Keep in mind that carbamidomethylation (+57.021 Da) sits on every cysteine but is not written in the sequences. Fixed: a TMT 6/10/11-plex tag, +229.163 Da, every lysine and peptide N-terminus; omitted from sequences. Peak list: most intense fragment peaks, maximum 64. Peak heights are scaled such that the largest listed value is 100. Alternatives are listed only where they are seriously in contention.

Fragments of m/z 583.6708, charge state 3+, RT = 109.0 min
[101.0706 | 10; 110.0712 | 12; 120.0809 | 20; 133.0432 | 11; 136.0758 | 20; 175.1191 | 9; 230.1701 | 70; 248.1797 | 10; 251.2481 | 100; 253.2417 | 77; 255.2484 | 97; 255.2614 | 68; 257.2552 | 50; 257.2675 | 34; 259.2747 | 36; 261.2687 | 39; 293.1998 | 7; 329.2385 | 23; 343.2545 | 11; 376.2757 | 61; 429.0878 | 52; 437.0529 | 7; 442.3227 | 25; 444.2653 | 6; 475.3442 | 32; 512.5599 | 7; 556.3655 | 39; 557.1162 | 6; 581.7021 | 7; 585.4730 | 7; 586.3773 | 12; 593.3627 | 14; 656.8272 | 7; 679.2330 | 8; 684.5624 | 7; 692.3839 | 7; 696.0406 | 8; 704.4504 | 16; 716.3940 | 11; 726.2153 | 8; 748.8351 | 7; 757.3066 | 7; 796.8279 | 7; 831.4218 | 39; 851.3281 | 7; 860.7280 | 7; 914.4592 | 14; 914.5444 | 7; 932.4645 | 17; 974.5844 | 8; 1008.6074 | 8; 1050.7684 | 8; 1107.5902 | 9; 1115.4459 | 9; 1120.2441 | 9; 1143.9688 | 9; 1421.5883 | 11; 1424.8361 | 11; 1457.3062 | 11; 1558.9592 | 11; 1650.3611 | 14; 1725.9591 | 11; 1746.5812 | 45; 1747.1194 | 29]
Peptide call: VLNCDTITQVK (confidence 99%)
Modified residues: only the fixed ones; Molecular formula: C70[13C]8H135N17[15N]2O23S; Cleavages seen: 9 of 10; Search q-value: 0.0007; From protein: Plexin-A2 (A0A3Q2D1R9); Precursor neutral mass: 1747.991 Da; Stretches of unproven order: T8-Q9
Annotation:
101.07: immonium Q
133.04: immonium C(cam)
230.17: intact tag
329.24: b1
376.28: y1
442.32: b2
475.34: y2
556.37: b3
586.38: y3-NH3
704.45: y4
716.39: b4
831.42: b5
914.46: b6-H2O
932.46: b6

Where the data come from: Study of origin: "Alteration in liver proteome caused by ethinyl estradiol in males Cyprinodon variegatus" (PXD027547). The origin of the sample is Cyprinodon variegatus. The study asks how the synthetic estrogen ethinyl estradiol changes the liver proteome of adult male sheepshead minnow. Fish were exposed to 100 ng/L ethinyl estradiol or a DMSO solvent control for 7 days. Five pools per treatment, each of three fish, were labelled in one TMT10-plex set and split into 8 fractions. Sample conditions: run type: fraction series; material: liver; sex: male; TMT mix: 5 ethinyl estradiol 100 ng/L pools and 5 solvent control (DMSO) pools; time: 7 days exposure. Enzymatic digestion was performed using trypsin. Which instrument? LTQ Orbitrap Elite.